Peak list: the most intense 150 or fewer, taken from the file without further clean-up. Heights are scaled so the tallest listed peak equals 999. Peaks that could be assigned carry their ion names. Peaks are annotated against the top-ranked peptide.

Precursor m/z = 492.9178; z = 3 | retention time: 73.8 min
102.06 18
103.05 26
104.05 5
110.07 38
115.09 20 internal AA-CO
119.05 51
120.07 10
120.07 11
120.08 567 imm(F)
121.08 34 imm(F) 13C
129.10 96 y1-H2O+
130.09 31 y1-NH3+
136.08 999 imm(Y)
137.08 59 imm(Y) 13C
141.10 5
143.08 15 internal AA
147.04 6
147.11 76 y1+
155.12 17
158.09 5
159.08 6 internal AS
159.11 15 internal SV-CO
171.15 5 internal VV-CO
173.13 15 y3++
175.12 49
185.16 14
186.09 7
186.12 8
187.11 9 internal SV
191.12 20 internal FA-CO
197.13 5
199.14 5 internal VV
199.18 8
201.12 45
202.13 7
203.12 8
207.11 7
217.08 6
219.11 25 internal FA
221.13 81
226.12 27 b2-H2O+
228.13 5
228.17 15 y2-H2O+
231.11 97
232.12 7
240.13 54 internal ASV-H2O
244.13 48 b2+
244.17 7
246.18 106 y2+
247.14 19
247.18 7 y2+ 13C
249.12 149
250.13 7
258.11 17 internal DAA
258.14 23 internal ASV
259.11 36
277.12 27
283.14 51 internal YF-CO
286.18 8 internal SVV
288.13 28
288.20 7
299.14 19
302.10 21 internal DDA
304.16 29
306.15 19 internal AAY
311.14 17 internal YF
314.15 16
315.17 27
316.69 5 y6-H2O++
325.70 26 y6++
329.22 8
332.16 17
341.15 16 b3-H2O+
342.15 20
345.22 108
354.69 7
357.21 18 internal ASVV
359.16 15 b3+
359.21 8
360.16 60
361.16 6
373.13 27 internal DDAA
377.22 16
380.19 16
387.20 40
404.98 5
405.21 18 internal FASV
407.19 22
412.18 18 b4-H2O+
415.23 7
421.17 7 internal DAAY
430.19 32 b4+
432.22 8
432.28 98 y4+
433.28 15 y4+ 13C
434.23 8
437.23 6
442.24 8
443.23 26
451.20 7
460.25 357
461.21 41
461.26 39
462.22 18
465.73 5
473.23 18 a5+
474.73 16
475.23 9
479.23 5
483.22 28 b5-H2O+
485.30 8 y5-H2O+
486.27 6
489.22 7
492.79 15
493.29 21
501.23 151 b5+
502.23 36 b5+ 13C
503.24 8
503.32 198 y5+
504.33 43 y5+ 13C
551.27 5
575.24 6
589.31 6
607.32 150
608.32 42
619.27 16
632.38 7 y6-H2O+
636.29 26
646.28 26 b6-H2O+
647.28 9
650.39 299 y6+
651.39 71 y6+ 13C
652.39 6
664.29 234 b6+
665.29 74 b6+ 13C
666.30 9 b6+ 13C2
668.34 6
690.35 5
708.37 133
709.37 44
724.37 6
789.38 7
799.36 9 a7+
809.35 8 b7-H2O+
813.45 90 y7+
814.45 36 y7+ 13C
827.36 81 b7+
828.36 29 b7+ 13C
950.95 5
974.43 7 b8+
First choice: KDDAAYYFASVVK (confidence 99%)
Formula: C69H101N15O21
Calculated monoisotopic mass: 1475.7296 Da
Precursor error: +1.3 ppm
From protein: Cell division coordinator CpoB (cpoB, P45955)
Species: Escherichia coli
Observed mass: 1475.732 Da

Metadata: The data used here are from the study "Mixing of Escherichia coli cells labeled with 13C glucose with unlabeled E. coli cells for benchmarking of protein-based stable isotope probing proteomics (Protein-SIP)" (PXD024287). This one is from Escherichia coli. Conditions of this sample: strain: K-12; material: cell pellet; medium: M9 minimal medium with glucose. Protease used: trypsin. Acquired on Q Exactive Plus with HCD.